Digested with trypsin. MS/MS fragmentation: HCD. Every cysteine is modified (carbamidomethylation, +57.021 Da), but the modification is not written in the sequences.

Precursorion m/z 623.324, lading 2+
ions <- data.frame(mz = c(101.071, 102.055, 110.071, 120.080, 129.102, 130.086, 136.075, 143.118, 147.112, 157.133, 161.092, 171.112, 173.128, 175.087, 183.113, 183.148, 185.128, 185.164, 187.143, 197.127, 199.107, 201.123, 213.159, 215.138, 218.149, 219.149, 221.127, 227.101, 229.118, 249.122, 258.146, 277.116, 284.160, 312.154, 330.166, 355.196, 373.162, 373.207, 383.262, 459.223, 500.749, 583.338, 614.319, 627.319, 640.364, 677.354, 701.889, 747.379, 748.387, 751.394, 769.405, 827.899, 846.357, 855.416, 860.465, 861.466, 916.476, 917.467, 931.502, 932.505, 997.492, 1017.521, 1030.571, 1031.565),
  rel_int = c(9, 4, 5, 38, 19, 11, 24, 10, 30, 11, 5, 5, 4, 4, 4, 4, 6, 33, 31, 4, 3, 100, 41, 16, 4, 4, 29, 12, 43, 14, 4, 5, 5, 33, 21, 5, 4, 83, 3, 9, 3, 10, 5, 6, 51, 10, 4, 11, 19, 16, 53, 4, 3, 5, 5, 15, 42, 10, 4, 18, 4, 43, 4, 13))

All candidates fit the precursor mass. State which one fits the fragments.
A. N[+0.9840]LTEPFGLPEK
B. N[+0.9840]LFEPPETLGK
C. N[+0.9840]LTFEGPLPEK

C
Matched b and y ions by option: 6 for A, 3 for B and 9 for C.

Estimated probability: 90%
Annotated peaks:
- y1 +K, 147.112
- y3 +PE, 373.207
- y5 +PL, 583.338
- y6 +G, 640.364
- y7 +E, 769.405
- y8 +F, 916.476
- y9 +T, 1017.521
- b2 +N[+0.9840]L, 229.118
- b3 +T, 330.166
- y1-18, 129.102
- y1-17, 130.086
- y2-18, 258.146
- y3-18, 355.196
- y7-18, 751.394
- y9-17^2, 500.749
- b3-18, 312.154
- b4-18, 459.223
- b8-18, 855.416
- a2, 201.123
- precursor-18^2, 614.319
- internal-LT-28, 187.143
- internal-LT-18, 197.127
- internal-PE-28, 199.107
- internal-LT, 215.138
- internal-TF-28, 221.127
- internal-PE, 227.101
- internal-TF, 249.122
- internal-FE, 277.116
- E immonium, 102.055
- F immonium, 120.080